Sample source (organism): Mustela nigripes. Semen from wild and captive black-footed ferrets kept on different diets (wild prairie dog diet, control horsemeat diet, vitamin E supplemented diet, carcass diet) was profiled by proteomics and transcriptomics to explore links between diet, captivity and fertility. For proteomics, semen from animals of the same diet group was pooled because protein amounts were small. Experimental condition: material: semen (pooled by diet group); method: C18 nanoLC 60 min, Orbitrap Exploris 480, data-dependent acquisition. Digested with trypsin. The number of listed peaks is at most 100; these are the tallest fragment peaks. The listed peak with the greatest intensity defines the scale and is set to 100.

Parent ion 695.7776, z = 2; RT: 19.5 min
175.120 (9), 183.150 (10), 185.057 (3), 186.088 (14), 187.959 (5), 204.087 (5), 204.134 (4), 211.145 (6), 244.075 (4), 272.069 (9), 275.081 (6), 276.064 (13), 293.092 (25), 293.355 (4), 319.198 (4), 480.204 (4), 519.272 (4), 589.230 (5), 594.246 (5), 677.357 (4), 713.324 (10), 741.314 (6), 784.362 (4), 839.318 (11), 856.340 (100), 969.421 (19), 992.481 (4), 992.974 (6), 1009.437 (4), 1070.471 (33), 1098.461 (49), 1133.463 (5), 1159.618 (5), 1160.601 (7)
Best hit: RYC[Carbamidomethyl]NFDIEC[Carbamidomethyl]N
ID confidence: 99%
Chemical formula: C57H83N17O20S2
Calculated mass: 1389.5442 Da
Share of listed intensity explained: 70%
Cleavages seen: 6 of 9
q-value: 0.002
Peptide ends: one end was not made by the enzyme
Order not shown by the fragments: R1-C3, C9-N10
Interpreted peaks: 275.081 -> y2-H2O, 276.064 -> y2-NH3, 293.092 -> y2, 480.204 -> b3, 594.246 -> b4, 713.324 -> a5, 741.314 -> b5, 839.318 -> b6-NH3, 856.340 -> b6, 969.421 -> b7, 1070.471 -> a8, 1098.461 -> b8